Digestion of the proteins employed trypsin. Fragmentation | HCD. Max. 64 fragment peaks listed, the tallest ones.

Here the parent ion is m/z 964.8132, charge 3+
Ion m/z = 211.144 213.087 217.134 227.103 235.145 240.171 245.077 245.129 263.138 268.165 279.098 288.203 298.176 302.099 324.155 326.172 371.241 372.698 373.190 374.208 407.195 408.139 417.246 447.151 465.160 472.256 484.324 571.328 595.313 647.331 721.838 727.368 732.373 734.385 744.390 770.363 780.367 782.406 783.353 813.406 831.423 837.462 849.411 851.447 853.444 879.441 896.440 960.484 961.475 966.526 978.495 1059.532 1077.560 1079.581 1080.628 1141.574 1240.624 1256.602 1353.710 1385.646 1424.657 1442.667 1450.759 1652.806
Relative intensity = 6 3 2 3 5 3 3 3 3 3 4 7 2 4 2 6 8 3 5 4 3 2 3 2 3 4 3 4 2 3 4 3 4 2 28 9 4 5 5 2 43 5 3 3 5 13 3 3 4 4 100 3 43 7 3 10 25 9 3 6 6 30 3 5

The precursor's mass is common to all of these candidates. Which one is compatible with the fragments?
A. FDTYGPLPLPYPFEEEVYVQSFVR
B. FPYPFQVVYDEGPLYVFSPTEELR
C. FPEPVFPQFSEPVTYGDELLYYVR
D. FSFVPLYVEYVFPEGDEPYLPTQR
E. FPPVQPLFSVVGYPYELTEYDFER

FPYPFQVVYDEGPLYVFSPTEELR, option B. Matched ions (b and y): 1 for A, 18 for B, 1 for C, 0 for D and 1 for E.

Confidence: very strong
Fragment matches: int PL = 211.144; a_2 = 217.134; int VY-CO = 235.145; int DE = 245.077; b_2 = 245.129; int VY = 263.138; int GPL = 268.165; int YD = 279.098; y_2 = 288.203; int DEG = 302.099; y_6^2 = 372.698; int PFQ = 373.190; int PLY = 374.208; int YDE = 408.139; y_3 = 417.246; int YDEG = 465.160; int PFQV = 472.256; int PFQVV = 571.328; y_5 = 647.331; y_6-NH3 = 727.368; int PYPFQV = 732.373; int PFQVVY = 734.385; y_6 = 744.390; b_6 = 780.367; y_7-H2O = 813.406; y_7 = 831.423; a_7 = 851.447; b_7 = 879.441; b_8-NH3 = 961.475; y_9 = 1077.560; b_9 = 1141.574; y_10 = 1240.624; b_10 = 1256.602; y_11 = 1353.710; b_11 = 1385.646; b_12-H2O = 1424.657; b_12 = 1442.667; y_12 = 1450.759; b_14 = 1652.806